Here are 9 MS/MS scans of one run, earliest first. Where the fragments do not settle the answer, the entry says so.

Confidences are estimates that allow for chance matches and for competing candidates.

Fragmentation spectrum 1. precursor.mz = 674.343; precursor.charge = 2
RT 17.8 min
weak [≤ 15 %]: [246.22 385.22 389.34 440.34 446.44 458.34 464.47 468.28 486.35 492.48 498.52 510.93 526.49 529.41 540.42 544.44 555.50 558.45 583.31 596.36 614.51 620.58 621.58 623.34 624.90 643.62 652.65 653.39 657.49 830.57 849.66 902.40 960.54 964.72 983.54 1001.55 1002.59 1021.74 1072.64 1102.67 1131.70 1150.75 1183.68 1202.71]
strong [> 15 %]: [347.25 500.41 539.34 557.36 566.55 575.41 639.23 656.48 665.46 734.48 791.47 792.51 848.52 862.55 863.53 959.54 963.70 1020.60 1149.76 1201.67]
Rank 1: RLDDTTQQ[Deamidated]IEK
Confidence: 0.80
Other possibilities: RLDDTTQ[Deamidated]QIEK (0.20)
Same sequence; the site is what is uncertain.
Annotated peaks for the leading candidate:
m/z 385.22: b3
m/z 389.34: y3
m/z 500.41: b4 or y4-H2O
m/z 583.31: b5-H2O
m/z 596.36: y10^2+
m/z 665.46: prec-H2O^2+
m/z 848.52: y7
m/z 849.66: y7 isotope
m/z 959.54: b8
m/z 960.54: b8 isotope
m/z 963.70: y8
m/z 964.72: y8 isotope
m/z 1072.64: b9
m/z 1183.68: b10-H2O
m/z 1201.67: b10
m/z 1202.71: b10 isotope

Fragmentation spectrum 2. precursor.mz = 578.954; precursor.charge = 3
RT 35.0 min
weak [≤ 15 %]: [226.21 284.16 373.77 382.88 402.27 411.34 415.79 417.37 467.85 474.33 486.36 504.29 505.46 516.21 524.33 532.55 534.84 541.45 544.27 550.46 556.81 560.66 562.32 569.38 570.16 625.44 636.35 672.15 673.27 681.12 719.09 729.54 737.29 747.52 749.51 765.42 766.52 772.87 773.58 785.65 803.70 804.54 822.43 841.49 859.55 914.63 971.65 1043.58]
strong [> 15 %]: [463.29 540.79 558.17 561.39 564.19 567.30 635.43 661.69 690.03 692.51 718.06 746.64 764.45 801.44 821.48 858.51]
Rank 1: no peptide assigned

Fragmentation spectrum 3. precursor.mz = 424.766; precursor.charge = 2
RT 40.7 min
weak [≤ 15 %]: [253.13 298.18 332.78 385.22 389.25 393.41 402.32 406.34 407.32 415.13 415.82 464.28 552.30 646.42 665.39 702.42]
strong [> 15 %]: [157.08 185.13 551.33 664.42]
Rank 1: ALLSGFLK
Confidence: 0.99
Annotated peaks:
m/z 157.08: a2
m/z 185.13: b2
m/z 298.18: b3
m/z 332.78: y6^2+
m/z 385.22: b4
m/z 407.32: y3
m/z 415.82: prec-H2O^2+
m/z 464.28: y4
m/z 551.33: y5
m/z 552.30: y5 isotope
m/z 646.42: y6-H2O
m/z 664.42: y6
m/z 665.39: y6 isotope
m/z 702.42: b7

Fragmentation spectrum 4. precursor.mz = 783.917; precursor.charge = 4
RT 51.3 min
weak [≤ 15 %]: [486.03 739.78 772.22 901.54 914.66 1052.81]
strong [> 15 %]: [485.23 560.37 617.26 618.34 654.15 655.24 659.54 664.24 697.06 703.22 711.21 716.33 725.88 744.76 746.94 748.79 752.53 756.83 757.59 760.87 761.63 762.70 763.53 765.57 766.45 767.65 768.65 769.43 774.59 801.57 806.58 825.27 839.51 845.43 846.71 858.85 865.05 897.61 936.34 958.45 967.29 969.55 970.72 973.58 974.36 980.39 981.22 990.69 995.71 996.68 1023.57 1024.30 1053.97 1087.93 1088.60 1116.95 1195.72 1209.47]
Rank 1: LVLNVGYSHPVEIVPEEGIEIE[Carbamidomethyl]VPSQTK
Confidence: 0.20
Other possibilities: LVLNVGYSHPVEIVPEEGIE[Carbamidomethyl]IEVPSQTK (0.05); other (0.75)
Same sequence; the site is what is uncertain.
Annotated peaks for the leading candidate:
m/z 560.37: y5
m/z 655.24: b12^2+
m/z 659.54: y6
m/z 760.87: b14^2+
m/z 845.43: y7
m/z 846.71: b8 or y22^3+
m/z 958.45: y8
m/z 967.29: b18^2+
m/z 1023.57: b19^2+

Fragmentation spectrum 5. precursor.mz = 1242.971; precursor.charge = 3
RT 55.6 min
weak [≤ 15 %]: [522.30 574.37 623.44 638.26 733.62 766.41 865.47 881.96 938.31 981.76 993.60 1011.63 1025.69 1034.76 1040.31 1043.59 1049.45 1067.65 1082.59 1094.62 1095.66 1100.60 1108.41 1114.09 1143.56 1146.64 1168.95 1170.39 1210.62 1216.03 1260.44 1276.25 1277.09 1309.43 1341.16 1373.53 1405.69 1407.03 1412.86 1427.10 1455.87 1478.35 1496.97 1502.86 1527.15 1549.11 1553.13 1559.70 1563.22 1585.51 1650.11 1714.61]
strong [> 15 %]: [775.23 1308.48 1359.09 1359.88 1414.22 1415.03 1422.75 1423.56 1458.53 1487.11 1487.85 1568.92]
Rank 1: VTVEYYGAQTPLNQLSSIN[Deamidated]VPEARM[Oxidation]LVITPYDK
Confidence: 0.70
Other possibilities: VTVEYYGAQTPLNQ[Deamidated]LSSINVPEARM[Oxidation]LVITPYDK (0.05); VTVEYYGAQTPLN[Deamidated]QLSSINVPEARM[Oxidation]LVITPYDK (0.05); other (0.20)
Same sequence; the site is what is uncertain.
Annotated peaks for the leading candidate:
m/z 522.30: y4
m/z 574.37: b5-H2O
m/z 623.44: y5
m/z 775.23: y13^2+
m/z 865.47: b8-H2O
m/z 881.96: y15^2+
m/z 938.31: y16^2+
m/z 993.60: b9-H2O
m/z 1011.63: b9
m/z 1025.69: y18^2+
m/z 1100.60: y29^3+
m/z 1170.39: y31-H2O^3+
m/z 1308.48: y23^2+
m/z 1359.09: y24^2+
m/z 1414.22: y25-NH3^2+ or y25-H2O^2+
m/z 1422.75: y25^2+
m/z 1458.53: y26^2+
m/z 1487.11: y27^2+
m/z 1553.13: b28^2+
m/z 1559.70: y28-H2O^2+ or y28-NH3^2+
m/z 1650.11: y29^2+
m/z 1714.61: y30^2+

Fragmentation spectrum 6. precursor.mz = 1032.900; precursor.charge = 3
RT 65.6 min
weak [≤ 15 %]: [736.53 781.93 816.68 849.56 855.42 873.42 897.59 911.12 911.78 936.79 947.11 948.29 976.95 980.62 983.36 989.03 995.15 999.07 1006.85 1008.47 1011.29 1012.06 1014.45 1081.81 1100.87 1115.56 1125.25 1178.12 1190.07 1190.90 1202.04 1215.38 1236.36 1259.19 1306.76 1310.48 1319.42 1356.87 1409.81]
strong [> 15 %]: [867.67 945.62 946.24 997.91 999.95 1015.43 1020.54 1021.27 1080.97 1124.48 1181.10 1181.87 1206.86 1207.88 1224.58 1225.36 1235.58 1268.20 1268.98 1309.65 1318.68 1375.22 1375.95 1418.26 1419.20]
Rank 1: GLDVGSVRLPLVPLTEDERLSLSSTISEL isolated at M+1
Confidence: 0.25
Other possibilities: GLDVGSVRLPLVPLTEDER[Deamidated]LSLSSTISEL (0.25); other (0.50)
Deamidation and a 13C precursor both add about 1 Da.
Annotated peaks for the leading candidate:
m/z 736.53: y7
m/z 849.56: y8
m/z 897.59: b9
m/z 945.62: y17^2+
m/z 946.24: b18^2+ or b27^3+
m/z 995.15: y18^2+
m/z 1080.97: b20^2+
m/z 1124.48: b21^2+
m/z 1181.10: b22^2+
m/z 1206.86: b12
m/z 1207.88: b12 isotope
m/z 1215.38: b23-H2O^2+
m/z 1224.58: b23^2+
m/z 1375.22: b26^2+
m/z 1418.26: b27^2+

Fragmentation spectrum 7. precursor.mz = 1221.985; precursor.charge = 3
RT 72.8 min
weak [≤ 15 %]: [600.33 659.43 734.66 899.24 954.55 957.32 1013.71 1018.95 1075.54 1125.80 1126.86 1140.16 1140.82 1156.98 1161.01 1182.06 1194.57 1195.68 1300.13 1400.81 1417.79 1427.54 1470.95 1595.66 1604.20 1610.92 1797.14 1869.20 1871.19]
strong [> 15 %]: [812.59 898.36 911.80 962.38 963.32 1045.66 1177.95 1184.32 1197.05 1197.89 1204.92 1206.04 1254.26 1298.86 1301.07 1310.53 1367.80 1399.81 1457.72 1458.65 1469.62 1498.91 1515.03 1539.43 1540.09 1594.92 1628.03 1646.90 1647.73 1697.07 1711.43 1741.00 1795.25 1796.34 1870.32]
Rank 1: unknown

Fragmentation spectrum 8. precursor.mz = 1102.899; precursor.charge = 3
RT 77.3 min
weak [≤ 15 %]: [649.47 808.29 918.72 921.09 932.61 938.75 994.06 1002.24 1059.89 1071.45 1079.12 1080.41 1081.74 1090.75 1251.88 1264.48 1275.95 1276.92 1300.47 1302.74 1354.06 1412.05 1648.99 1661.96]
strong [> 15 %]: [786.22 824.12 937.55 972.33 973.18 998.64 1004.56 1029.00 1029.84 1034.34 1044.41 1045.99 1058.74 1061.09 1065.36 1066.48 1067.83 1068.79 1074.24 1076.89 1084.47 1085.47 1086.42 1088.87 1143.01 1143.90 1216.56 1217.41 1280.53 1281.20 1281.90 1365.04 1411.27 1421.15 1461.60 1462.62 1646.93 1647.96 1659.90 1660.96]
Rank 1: ITGITNFGAFVELPGGSTGLVHISEVADN[Deamidated]YVK
Confidence: 0.35
Other possibilities: other (0.65)
Annotated peaks:
m/z 972.33: y19^2+
m/z 1004.56: b10-H2O
m/z 1029.00: y20^2+
m/z 1065.36: y31^3+
m/z 1085.47: b22^2+
m/z 1143.01: y22^2+
m/z 1216.56: y23^2+
m/z 1280.53: y25^2+
m/z 1354.06: y26^2+
m/z 1411.27: y27^2+
m/z 1461.60: y28^2+

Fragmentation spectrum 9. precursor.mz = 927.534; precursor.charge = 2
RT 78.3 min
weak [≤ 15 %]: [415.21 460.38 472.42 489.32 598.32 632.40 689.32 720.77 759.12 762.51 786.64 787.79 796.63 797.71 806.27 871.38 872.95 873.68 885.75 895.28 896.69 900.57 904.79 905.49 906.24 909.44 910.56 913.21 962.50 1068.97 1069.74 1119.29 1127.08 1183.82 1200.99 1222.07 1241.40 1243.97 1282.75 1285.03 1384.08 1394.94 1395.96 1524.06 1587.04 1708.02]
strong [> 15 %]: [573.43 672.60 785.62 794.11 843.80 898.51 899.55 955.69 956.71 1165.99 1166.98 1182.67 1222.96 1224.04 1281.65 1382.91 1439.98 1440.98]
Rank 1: [Delta:H(2)C(2)]-AAVFGC[Carbamidomethyl]GPIGLLVIEALK
Confidence: 0.80
Other possibilities: other (0.20)
Annotated peaks:
m/z 415.21: b4
m/z 460.38: y4
m/z 472.42: b5
m/z 573.43: y5
m/z 632.40: b6
m/z 672.60: y6
m/z 689.32: b7
m/z 720.77: y14^2+
m/z 785.62: y7
m/z 794.11: y15^2+
m/z 843.80: y16^2+
m/z 898.51: y8
m/z 899.55: b9
m/z 900.57: b9 isotope
m/z 955.69: y9
m/z 1068.97: y10
m/z 1069.74: b11
m/z 1165.99: y11
m/z 1166.98: y11 isotope
m/z 1182.67: b12
m/z 1183.82: b12 isotope
m/z 1222.96: y12
m/z 1224.04: y12 isotope
m/z 1281.65: b13
m/z 1282.75: b13 isotope
m/z 1382.91: y13
m/z 1384.08: y13 isotope
m/z 1394.94: b14
m/z 1439.98: y14
m/z 1440.98: y14 isotope
m/z 1524.06: b15
m/z 1587.04: y15
m/z 1708.02: b17

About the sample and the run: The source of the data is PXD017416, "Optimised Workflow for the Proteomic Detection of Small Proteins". This sample is of Bacillus subtilis subsp. subtilis str. 168 origin. Sample conditions: strain: 168 trp+; material: cells (intracellular proteins); extract: Lys-C digest; method: LTQ Orbitrap Elite, CID. Fragmentation method: CID. Fragment masses are of low resolution, good to about 0.5 m/z.